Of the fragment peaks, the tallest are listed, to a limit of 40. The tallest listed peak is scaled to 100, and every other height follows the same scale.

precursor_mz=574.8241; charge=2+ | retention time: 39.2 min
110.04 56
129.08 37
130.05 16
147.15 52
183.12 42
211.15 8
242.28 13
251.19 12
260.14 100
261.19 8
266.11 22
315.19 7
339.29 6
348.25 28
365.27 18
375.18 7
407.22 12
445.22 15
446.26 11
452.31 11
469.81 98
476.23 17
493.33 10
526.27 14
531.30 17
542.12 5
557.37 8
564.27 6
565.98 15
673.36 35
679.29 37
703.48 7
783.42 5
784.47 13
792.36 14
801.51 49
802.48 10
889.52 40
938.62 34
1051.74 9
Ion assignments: immonium H = 110.04, y1-H2O = 129.08, y1 = 147.15, a2 = 183.12, b2 = 211.15, y2-H2O = 242.28, y2 = 260.14, b3 = 348.25, y3 = 375.18, b8(2+) = 445.22, y4 = 446.26, y8(2+) = 469.81, b4 = 476.23, y9(2+) = 526.27, precursor-H2O(2+) = 565.98, y6 = 673.36, b6 = 703.48, y7-H2O = 783.42, y7-NH3 = 784.47, y7 = 801.51, y7 iso1 = 802.48, b8 = 889.52, y8 = 938.62, y9 = 1051.74
Matches:
#1 PLHQVQADLK (confidence 0.80)
#2 PIHQVQADLK (confidence 0.15)
Mass alone cannot separate the I and L versions.
Measured neutral mass: 1147.634 Da

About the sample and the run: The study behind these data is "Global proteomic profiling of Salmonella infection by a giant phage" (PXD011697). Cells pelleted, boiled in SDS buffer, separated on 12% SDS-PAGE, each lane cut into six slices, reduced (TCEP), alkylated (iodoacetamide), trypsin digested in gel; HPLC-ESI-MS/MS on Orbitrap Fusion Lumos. Recorded for this sample: organism: Salmonella enterica serovar Typhimurium; material: cells; medium: M9CA medium with glucose. Protease: trypsin. Data were collected on Orbitrap Fusion Lumos. Fragments were measured at unit resolution, so match them within 0.5 m/z.